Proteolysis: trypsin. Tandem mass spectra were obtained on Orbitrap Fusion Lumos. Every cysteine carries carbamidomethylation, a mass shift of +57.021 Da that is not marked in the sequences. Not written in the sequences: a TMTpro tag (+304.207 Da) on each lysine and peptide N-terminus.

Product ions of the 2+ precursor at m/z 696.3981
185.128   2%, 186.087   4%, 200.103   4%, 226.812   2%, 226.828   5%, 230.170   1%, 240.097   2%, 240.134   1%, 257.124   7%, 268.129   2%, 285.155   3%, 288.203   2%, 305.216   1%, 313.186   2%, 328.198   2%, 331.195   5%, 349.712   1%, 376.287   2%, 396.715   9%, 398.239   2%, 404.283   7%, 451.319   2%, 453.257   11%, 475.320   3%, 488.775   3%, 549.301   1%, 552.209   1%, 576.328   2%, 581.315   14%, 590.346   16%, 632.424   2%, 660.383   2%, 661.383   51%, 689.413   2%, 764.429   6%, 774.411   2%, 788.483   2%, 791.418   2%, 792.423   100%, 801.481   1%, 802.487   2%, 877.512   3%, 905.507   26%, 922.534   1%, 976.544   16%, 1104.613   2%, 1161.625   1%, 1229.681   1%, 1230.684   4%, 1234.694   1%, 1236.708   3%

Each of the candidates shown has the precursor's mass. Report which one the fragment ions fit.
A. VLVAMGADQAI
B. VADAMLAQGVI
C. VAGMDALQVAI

Pick B, VADAMLAQGVI. Matched b and y ion counts: 2 for A, 9 for B and 2 for C.

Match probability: 0.99
Assignments: 792.423 -> b5 | 661.383 -> b4 | 905.507 -> b6 | 976.544 -> b7 | 590.346 -> b3 | 404.283 -> b1 | 257.124 -> internal AQG | 764.429 -> a5 | 200.103 -> internal AQ | 186.087 -> internal QG | 877.512 -> a6 | 285.155 -> internal QGV | 475.320 -> b2 | 185.128 -> internal LA | 398.239 -> y4-H2O | 1104.613 -> b8 | 376.287 -> a1 | 774.411 -> b5-H2O | 313.186 -> internal LAQ | 1161.625 -> b9 | 305.216 -> whole tag